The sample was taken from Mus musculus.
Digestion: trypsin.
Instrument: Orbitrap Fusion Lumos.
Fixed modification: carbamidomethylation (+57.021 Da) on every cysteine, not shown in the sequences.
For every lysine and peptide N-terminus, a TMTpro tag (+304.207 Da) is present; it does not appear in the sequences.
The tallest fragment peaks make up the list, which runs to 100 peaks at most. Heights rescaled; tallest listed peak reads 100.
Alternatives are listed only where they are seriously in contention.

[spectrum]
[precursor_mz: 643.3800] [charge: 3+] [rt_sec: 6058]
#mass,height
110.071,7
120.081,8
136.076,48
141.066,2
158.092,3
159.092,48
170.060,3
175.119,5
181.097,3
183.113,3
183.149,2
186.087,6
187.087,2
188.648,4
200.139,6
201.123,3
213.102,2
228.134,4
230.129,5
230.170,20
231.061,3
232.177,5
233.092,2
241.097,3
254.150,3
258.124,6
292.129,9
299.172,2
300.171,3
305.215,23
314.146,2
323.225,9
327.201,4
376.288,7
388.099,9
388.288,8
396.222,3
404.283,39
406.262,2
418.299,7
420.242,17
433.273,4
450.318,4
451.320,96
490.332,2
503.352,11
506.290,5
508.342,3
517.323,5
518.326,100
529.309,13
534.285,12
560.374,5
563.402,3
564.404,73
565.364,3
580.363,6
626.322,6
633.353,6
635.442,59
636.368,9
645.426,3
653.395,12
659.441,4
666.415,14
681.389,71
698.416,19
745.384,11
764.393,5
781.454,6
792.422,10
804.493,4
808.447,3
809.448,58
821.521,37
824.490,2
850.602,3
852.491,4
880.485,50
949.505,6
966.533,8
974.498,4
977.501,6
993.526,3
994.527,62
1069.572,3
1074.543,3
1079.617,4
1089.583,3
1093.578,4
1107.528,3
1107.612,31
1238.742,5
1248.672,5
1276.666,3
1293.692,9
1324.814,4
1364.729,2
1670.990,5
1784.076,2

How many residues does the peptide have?
11 residues in total.

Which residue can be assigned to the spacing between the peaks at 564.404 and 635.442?
The distance between the peaks is 71.038, which fits the residue mass of alanine (A), 71.037.

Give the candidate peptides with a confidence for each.
VNYQANIWALK
Probability: 0.99

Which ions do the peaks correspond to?
451.320 y1, 564.404 y2, 635.442 y3, 821.521 y4, 404.283 b1, 518.326 b2, 681.389 b3, 809.448 b4, 880.485 b5, 994.527 b6, 1107.612 b7, 1293.692 b8, 1364.729 b9, 804.493 y4-17, 792.422 b4-17, 977.501 b6-17, 1276.666 b8-17, 376.288 a1, 490.332 a2, 653.395 a3, 781.454 a4, 852.491 a5, 966.533 a6, 1079.617 a7, 158.092 int. AN-28, 186.087 int. AN, 200.139 int. NI-28, 228.134 int. NI, 230.129 int. WA-28, 258.124 int. WA, 292.129 int. YQ, 299.172 int. ANI, 300.171 int. IW, 314.146 int. QAN, 136.076 Imm-Y, 159.092 Imm-W, 305.215 tag ion
Looks chimeric with: QAEMLDDLMEK (3+, m/z 644.34): 580.363 y2, 633.353 b3, 764.393 b4, 824.490 y4, 1107.528 b7